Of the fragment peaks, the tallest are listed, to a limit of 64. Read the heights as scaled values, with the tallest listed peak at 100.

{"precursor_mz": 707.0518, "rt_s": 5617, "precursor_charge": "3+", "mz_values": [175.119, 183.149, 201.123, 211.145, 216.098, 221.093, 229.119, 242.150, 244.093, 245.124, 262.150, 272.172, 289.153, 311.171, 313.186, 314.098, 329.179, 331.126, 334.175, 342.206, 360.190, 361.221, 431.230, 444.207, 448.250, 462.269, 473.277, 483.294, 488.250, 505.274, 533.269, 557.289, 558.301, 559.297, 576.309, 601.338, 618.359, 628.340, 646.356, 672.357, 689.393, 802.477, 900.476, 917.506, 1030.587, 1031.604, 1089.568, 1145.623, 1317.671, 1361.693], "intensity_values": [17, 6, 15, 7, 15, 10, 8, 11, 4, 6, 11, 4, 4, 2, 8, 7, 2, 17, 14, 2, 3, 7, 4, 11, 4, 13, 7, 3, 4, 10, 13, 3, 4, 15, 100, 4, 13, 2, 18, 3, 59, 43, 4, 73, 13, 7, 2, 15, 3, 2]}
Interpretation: YGLAAGILSQDIDLINTVSR (confident)
Modified residues: none
Molecular formula: C93H155N25O31
Calculated mass: 2118.1321 Da
Share of listed intensity explained: 86%
Cleavages seen: 14 of 19
Precursor neutral mass: 2118.134 Da
Order not fixed by the main ion series: Y1-G2, A4-G6, L8-Q10
Marked peaks:
m/z 576.309: y5
m/z 917.506: y8
m/z 689.393: y6
m/z 802.477: y7
m/z 646.356: b7
m/z 331.126: int. SQD
m/z 175.119: y1
m/z 1145.623: y10
m/z 201.123: int. LS
m/z 216.098: int. SQ
m/z 334.175: b3
m/z 462.269: y4
m/z 618.359: a7
m/z 533.269: b6
m/z 1030.587: y9
m/z 444.207: int. LSQD
m/z 242.150: int. GLA
m/z 262.150: y2
m/z 221.093: b2
m/z 505.274: a6
m/z 313.186: int. GLAA
m/z 229.119: int. DI
m/z 361.221: y3
m/z 245.124: y2-NH3
m/z 244.093: int. QD
m/z 558.301: y5-H2O
m/z 900.476: y8-NH3
m/z 1317.671: b13
m/z 311.171: int. LSQ-H2O
m/z 329.179: int. LSQ
m/z 1089.568: b11
m/z 628.340: b7-H2O

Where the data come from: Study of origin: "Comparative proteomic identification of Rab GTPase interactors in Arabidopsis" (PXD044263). The sample material stems from Arabidopsis thaliana. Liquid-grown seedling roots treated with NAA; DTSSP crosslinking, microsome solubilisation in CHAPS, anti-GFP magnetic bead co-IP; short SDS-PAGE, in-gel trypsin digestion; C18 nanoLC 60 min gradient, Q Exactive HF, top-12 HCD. The sample: strain: Col-0; material: roots; treatment: naphthyl acetic acid; dose: 5 µM; time: 3 days after treatment (17 days growth); medium: 0.3x Murashige and Skoog, 1% sucrose, liquid; extract: anti-GFP co-immunoprecipitation of crosslinked microsomes. The peptides come from proteins digested with trypsin.